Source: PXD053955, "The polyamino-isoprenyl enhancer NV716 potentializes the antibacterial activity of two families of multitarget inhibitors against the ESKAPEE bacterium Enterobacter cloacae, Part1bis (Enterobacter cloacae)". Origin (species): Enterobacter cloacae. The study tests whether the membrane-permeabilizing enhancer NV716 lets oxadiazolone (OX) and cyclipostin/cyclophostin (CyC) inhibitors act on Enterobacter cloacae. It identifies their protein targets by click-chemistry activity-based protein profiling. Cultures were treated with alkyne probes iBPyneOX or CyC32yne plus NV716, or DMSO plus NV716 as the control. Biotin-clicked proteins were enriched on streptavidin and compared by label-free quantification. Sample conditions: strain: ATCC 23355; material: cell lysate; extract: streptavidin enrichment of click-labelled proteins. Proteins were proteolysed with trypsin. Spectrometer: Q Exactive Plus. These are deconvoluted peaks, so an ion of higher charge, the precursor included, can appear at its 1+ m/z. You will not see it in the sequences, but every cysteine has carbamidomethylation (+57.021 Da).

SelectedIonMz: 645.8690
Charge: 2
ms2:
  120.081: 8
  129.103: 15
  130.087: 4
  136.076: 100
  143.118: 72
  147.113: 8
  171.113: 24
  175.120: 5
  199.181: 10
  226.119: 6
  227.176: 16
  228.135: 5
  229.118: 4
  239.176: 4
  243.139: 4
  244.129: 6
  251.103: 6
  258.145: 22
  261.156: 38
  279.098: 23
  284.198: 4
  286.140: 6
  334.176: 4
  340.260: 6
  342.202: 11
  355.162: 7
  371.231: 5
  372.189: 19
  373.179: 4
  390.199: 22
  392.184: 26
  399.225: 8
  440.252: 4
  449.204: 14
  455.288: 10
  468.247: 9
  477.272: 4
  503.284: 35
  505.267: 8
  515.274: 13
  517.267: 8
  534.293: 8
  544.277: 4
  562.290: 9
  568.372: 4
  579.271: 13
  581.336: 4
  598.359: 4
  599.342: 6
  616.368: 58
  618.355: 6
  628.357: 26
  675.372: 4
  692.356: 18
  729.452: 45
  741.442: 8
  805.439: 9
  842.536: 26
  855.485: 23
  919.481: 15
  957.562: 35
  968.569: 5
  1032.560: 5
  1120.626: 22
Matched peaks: y(1) 147.11 | y(2) 261.16 | y(3) 390.20 | y(4) 503.28 | y(5) 616.37 | y(6) 729.45 | y(7) 842.54 | y(8) 957.56 | y(9) 1120.63 | b(2) 171.11 | b(3) 334.18 | b(4) 449.20 | b(5) 562.29 | b(6) 675.37 | y(1)-H2O 129.10 | y(1)-NH3 130.09 | y(2)-NH3 244.13 | y(3)-H2O 372.19 | y(5)-H2O 598.36 | y(5)-NH3 599.34 | b(5)-H2O 544.28 | a(2) 143.12 | a(5) 534.29 | int(LI-CO) 199.18 | int(LI) 227.18 | int(DL) 229.12 | int(YD-CO) 251.10 | int(YD) 279.10 | int(LIL) 340.26 | int(DLI) 342.20 | int(LYD) 392.18 | int(DLIL) 455.29 | int(LYDL) 505.27 | Y immonium 136.08
Possible identities:
1. GLYDLILLENK, 0.99
Modified residues: none
Formula: C60H99N13O18
Monoisotopic mass: 1289.7231 Da
Mass error: +0.3 ppm
Explained intensity: 73%
Bonds covered: 9 of 10
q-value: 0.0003
From protein: DEAD/DEAH box helicase family protein (HWQ14_10605, A0A7H8UE78)
Precursor neutral mass: 1289.723 Da